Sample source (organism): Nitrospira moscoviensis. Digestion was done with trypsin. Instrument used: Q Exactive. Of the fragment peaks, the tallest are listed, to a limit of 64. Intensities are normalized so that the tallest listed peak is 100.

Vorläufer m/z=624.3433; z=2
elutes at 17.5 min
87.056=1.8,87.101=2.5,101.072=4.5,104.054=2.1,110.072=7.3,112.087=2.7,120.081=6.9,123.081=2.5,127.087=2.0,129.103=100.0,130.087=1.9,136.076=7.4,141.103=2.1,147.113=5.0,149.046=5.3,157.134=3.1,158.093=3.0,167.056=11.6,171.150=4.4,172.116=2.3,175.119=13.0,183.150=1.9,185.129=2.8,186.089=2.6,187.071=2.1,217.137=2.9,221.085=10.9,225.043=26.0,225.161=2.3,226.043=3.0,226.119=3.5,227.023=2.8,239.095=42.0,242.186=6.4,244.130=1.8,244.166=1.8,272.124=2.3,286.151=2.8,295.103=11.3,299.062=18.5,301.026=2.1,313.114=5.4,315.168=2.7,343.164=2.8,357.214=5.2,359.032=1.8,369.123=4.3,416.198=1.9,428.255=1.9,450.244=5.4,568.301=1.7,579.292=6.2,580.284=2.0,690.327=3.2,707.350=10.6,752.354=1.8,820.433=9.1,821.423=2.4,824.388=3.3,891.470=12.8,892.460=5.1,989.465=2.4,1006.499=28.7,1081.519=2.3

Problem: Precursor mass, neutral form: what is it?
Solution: 1246.672 Da = 2 × (m/z − 1.00728).

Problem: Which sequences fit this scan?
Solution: LKDALQEFQR (99%)

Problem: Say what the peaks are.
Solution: 175.119 y1, 450.244 y3, 579.292 y4, 707.350 y5, 820.433 y6, 891.470 y7, 1006.499 y8, 242.186 b2, 357.214 b3, 428.255 b4, 158.093 y1-NH3, 286.151 y2-NH3, 690.327 y5-NH3, 989.465 y8-NH3, 225.161 b2-NH3, 315.168 KDA internal, 101.072 immonium Q, 112.087 immonium R-NH3, 120.081 immonium F